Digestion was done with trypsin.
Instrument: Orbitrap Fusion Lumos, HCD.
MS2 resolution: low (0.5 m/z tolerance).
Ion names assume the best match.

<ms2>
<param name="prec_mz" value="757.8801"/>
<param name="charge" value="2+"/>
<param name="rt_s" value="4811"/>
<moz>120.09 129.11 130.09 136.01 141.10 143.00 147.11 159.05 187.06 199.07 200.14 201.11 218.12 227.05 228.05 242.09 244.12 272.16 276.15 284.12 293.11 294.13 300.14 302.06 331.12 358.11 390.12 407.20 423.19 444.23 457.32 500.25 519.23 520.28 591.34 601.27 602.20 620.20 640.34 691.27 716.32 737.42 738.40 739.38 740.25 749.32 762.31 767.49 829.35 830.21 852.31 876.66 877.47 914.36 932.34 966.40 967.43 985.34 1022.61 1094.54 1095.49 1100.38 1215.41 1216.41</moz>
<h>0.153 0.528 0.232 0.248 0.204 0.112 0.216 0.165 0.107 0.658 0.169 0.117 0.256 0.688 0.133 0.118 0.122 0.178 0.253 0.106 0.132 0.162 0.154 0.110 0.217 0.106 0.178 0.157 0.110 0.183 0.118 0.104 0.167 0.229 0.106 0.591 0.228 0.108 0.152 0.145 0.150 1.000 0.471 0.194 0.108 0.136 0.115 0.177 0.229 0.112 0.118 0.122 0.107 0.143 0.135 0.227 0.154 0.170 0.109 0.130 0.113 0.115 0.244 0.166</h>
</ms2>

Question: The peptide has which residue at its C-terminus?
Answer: Arginine, symbol R.

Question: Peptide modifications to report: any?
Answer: Negative.

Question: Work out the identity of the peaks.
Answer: 276.15 is y2 +TR | 601.27 is y5 +PLD | 716.32 is y6 +D | 829.35 is y7 +I | 985.34 is y9 +GV | 1100.38 is y10 +D | 1215.41 is y11 +D | 300.14 is b2 +LW | 914.36 is b8 | 272.16 is a2 | 159.05 is immonium W | 602.20 is y5 isotope | 830.21 is y7 isotope | 1216.41 is y11 isotope

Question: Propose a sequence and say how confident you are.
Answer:
1) LWDDGVIDPLDTR, probability 99%

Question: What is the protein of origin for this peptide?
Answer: methylcrotonoyl-CoA carboxylase (A0A913XRB5), residues 533 to 545.